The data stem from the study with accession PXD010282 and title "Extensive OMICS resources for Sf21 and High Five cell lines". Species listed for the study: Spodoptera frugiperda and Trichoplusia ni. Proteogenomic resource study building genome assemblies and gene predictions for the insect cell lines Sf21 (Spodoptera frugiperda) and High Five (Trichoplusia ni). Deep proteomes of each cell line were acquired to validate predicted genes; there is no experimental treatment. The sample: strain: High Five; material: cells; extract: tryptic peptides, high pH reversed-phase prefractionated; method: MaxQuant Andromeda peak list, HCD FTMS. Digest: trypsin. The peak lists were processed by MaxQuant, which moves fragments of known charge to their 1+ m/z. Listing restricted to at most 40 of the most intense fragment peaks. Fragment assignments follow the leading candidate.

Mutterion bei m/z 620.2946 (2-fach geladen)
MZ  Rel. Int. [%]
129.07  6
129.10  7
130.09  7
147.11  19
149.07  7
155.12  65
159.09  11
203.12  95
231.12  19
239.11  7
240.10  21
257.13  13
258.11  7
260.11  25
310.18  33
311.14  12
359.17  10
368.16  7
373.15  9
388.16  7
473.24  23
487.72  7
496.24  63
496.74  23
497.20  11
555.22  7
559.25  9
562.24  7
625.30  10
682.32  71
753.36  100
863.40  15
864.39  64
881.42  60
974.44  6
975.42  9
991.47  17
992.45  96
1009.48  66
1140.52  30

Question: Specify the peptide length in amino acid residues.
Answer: Length: 10 residues.

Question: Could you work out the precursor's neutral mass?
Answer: The value is 1238.575 Da, the product of (m/z − 1.00728) and 2.

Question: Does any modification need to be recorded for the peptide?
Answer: No reportable modification.

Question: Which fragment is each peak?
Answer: 129.07 internal AG, 129.10 y1-H2O, 130.09 y1-NH3, 147.11 y1, 159.09 immonium W, 203.12 a2, 231.12 b2, 240.10 internal AGE-H2O, 257.13 internal QQ, 258.11 internal AGE, 260.11 internal MQ, 310.18 y2, 359.17 b3, 373.15 internal GEW, 388.16 internal MQQ, 625.30 y4, 682.32 y5, 753.36 y6, 863.40 y7-H2O, 864.39 y7-NH3, 881.42 y7, 991.47 y8-H2O, 992.45 y8-NH3, 1009.48 y8, 1140.52 y9

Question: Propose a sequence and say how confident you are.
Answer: VMQQAGEWYK (confidence 99%)

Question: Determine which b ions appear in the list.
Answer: b2 and b3.